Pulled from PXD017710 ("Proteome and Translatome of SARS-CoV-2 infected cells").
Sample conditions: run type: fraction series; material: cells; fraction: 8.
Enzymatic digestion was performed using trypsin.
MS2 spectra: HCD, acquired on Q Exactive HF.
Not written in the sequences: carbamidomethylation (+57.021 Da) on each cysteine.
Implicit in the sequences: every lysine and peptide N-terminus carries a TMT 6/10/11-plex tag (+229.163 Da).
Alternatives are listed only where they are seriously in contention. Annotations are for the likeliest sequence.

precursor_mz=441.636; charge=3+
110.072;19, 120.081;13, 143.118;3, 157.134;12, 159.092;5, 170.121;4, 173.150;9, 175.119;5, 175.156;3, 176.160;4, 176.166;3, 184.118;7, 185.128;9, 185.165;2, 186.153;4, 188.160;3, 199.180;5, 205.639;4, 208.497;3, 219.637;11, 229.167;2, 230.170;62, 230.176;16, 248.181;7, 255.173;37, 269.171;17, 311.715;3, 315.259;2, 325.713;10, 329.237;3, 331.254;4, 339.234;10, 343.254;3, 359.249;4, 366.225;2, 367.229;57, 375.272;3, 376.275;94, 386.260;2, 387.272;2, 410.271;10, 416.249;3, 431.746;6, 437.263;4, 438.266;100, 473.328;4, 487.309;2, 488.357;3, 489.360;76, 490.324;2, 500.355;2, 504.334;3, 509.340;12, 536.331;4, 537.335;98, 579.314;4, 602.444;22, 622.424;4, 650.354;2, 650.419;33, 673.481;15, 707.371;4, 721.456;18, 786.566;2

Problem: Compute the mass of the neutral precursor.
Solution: Computed: 1321.886 Da. Method: (m/z − 1.00728) × 3.

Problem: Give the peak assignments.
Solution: 438.266 is b2; 537.335 is b3; 376.275 is y1; 489.360 is y2; 230.170 is intact tag; 367.229 is b1; 650.419 is b4; 602.444 is y3; 110.072 is immonium H; 721.456 is b5; 269.171 is b3^2; 673.481 is y4; 157.134 is internal-LA-CO; 509.340 is a3; 219.637 is b2^2; 325.713 is b4^2; 410.271 is a2; 339.234 is a1; 185.128 is internal-LA; 184.118 is b1^2; 359.249 is y1-NH3; 622.424 is a4; 786.566 is y5

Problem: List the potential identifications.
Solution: HAVLALLK [firm, 99%]

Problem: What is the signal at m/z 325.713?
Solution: The peak at m/z 325.713 comes from b4^2, that is, the first 4 residues (HAVL), charge 2+.

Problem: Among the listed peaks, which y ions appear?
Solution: y1, y2, y3, y4 and y5.